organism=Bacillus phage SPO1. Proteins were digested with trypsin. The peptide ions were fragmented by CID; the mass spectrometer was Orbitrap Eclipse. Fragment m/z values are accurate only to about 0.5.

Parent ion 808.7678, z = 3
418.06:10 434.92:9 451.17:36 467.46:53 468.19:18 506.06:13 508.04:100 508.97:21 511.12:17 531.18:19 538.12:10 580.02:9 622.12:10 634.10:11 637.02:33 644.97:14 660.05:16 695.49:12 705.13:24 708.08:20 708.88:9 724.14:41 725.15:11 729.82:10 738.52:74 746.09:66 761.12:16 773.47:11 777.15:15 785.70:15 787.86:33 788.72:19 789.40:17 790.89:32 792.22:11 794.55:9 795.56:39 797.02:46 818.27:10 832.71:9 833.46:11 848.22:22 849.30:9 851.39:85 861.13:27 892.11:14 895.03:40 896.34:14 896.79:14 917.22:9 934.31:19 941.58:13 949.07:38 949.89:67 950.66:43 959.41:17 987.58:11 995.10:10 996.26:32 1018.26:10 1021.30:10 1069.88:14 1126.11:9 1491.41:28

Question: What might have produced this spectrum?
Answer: [TMTpro]-LEITSTPNQDSPLSEGK[TMTpro]
Confidence: very likely

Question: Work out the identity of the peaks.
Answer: y1 at 451.17; y2 at 508.04; y3 at 637.02; y4 at 724.14; y6 at 934.31; y6 2+ at 467.46; y7 at 1021.30; y7 2+ at 511.12; y11 2+ at 738.52; y13 2+ at 832.71; b1 at 418.06; b3 at 660.05; b4 at 761.12; b5 at 848.22; b6 at 949.07; b9 2+ at 644.97; b11 2+ at 746.09; b12 2+ at 794.55; b13 2+ at 851.39; b16 2+ at 987.58; y6-NH3 at 917.22; b15-H2O 2+ at 949.89; y2 iso1 at 508.97; y4 iso1 at 725.15; b5 iso1 at 849.30

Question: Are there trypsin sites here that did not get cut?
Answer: None were missed.

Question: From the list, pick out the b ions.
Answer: b1, b3, b4, b5, b6, b9, b11, b12, b13 and b16.

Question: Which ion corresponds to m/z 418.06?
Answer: The peak at m/z 418.06 comes from b1, that is, the first residue (L), charge 1+.